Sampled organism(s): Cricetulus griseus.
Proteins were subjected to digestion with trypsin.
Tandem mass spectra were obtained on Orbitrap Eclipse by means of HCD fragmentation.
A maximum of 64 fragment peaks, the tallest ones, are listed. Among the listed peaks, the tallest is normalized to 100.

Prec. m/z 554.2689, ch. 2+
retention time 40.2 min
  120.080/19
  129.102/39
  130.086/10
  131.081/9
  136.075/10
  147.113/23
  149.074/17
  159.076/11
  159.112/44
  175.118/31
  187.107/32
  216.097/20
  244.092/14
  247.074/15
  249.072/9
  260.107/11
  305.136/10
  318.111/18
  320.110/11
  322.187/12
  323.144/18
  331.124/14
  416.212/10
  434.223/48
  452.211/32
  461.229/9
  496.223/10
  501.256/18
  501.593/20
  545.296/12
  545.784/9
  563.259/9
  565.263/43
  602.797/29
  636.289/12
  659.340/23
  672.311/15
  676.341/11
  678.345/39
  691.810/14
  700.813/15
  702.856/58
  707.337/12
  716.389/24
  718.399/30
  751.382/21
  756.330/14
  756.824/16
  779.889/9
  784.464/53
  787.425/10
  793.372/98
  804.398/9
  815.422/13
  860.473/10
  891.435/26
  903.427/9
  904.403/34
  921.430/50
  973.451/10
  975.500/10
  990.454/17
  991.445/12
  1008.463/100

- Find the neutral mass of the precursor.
  First m/z − 1.00728, then × 2: 1106.523 Da.

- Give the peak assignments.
  147.11 (y1 +K); 434.22 (y4 +GTE); 565.26 (y5 +M); 678.35 (y6 +L); 793.37 (y7 +D); 921.43 (y8 +Q); 1008.46 (y9 +S); 187.11 (b2 +VS); 129.10 (y1-H2O); 130.09 (y1-NH3); 416.21 (y4-H2O); 903.43 (y8-H2O); 904.40 (y8-NH3); 452.21 (y8-H2O++); 990.45 (y9-H2O); 991.45 (y9-NH3); 496.22 (y9-NH3++); 159.11 (a2); 131.08 (internal GT-CO); 159.08 (internal GT); 216.10 (internal SQ); 244.09 (internal QD); 331.12 (internal SQD)

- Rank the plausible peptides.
  VSQDLMGTEK (0.99)

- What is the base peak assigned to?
  Assignment for m/z 1008.463: y9, i.e. the last 9 residues (SQDLMGTEK), charge 1+.

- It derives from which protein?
  IKBKB interacting protein (Ikbip, G3I2N0), residues 283 to 292.